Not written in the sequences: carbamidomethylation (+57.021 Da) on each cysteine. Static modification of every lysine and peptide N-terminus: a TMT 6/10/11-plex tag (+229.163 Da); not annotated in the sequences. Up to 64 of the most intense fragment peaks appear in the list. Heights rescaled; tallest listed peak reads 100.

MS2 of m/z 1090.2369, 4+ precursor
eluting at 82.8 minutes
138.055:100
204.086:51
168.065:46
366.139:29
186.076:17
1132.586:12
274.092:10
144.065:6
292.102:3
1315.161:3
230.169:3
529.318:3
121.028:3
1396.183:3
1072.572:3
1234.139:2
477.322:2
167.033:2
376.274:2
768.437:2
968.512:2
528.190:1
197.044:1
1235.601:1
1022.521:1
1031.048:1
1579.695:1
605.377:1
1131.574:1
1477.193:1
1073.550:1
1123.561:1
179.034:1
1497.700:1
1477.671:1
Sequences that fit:
* ALDNSSLYAEYQTK plus an N-glycan near 2296 Da; its composition is open, taking the precursor as the M+1 isotope peak: fairly confident
Precursor neutral mass: 4356.918 Da
What each peak is: 138.055 HexNAc fragment; 144.065 HexNAc fragment; 168.065 HexNAc-2H2O; 186.076 HexNAc-H2O; 204.086 HexNAc; 230.169 intact tag; 366.139 HexHexNAc; 376.274 y1+; 477.322 y2+; 528.190 Hex2HexNAc; 529.318 b3+; 605.377 y3+; 768.437 y4+; 968.512 y6+; 1031.048 Y0++; 1131.574 y7+; 1132.586 Y1++; 1234.139 Y2++; 1315.161 Y3++; 1396.183 Y4++; 1477.193 Y5++

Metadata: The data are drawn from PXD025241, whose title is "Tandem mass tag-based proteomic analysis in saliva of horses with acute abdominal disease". Species of origin: Equus caballus. Conditions of this sample: material: saliva; mixed conditions: acute abdominal disease and healthy horses with pooled internal standard. Enzyme: trypsin. Spectrometer: Q Exactive Plus.